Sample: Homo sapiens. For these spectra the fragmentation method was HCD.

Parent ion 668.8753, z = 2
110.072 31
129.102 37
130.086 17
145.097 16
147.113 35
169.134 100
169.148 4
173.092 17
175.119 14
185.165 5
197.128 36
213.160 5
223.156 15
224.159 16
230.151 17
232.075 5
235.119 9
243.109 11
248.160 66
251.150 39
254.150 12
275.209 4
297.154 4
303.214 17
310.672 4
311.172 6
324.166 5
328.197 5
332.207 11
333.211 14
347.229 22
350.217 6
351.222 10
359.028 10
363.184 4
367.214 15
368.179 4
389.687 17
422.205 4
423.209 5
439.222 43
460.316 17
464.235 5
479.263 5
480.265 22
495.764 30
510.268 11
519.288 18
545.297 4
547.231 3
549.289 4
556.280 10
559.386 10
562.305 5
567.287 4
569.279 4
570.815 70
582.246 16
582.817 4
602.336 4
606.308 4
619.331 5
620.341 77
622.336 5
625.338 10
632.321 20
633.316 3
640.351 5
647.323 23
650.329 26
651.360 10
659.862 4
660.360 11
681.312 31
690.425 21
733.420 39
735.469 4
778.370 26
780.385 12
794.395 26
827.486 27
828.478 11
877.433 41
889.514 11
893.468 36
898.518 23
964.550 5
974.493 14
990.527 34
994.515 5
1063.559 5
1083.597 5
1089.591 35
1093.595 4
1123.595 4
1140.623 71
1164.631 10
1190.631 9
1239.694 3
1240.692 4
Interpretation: PVGGQAHMVLVTK [near certain, 99%]
PTMs: none
Molecular formula: C59H101N17O16S
Calculated monoisotopic mass: 1335.7333 Da
Share of listed intensity explained: 62%
Backbone bonds with an ion: 12 of 12
From protein: Vitamin K-dependent protein Z (PROZ, P22891)
Protein's organism: Homo sapiens
Annotation: 110.072 Imm-H, 129.102 y1-H2O, 130.086 y1-NH3, 147.113 y1, 169.134 a2, 185.165 int. VL-CO, 197.128 b2, 213.160 int. VL, 230.151 y2-H2O, 243.109 int. GGQ, 248.160 y2, 254.150 b3, 311.172 b4, 324.166 b7++, 347.229 y3, 368.179 int. HMV, 389.687 b8++, 422.205 b5-NH3, 439.222 b5, 460.316 y4, 495.764 b10++, 510.268 b6, 545.297 b11++, 559.386 y5, 562.305 y11-NH3++, 570.815 y11++, 619.331 a7, 620.341 y12++, 647.323 b7, 659.862 p-H2O++, 660.360 p-NH3++, 690.425 y6, 778.370 b8, 827.486 y7, 877.433 b9, 898.518 y8, 990.527 b10, 1083.597 y10, 1089.591 b11, 1123.595 y11-NH3, 1140.623 y11, 1190.631 b12, 1239.694 y12, 1240.692 y12 isotope